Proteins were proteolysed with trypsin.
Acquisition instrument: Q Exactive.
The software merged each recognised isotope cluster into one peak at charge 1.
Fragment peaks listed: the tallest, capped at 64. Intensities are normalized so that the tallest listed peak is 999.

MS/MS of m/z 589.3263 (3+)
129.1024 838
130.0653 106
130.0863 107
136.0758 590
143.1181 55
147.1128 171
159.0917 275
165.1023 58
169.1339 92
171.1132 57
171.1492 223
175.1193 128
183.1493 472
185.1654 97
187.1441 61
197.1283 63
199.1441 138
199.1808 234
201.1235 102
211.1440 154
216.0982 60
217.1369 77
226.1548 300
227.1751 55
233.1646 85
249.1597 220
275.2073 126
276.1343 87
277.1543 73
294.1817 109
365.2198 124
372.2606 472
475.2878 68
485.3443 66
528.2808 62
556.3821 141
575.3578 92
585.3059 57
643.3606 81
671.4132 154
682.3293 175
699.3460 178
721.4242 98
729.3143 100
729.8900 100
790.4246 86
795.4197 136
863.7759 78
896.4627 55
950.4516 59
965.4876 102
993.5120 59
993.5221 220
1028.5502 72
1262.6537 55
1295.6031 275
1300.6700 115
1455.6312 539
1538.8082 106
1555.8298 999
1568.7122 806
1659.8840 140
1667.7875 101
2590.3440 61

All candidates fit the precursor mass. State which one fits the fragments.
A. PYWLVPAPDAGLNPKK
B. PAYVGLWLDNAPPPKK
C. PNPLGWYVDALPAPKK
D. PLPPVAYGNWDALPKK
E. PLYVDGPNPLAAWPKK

Selected: D, PLPPVAYGNWDALPKK. The b and y ions that match come to 3 for A, 3 for B, 3 for C, 12 for D and 5 for E.

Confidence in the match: 99%
Peak annotations:
y1-H2O	129.1024
y1-NH3	130.0863
immonium Y	136.0758
y1	147.1128
immonium W	159.0917
a2	183.1493
b2	211.1440
y2	275.2073
internal-PPV	294.1817
internal-PPVA	365.2198
y3	372.2606
y4	485.3443
internal-PPVAY	528.2808
y5	556.3821
b6	575.3578
internal-PPVAYG	585.3059
y6	671.4132
y13 2+	729.8900
y9	1028.5502
y11	1262.6537
y14-NH3	1538.8082
y14	1555.8298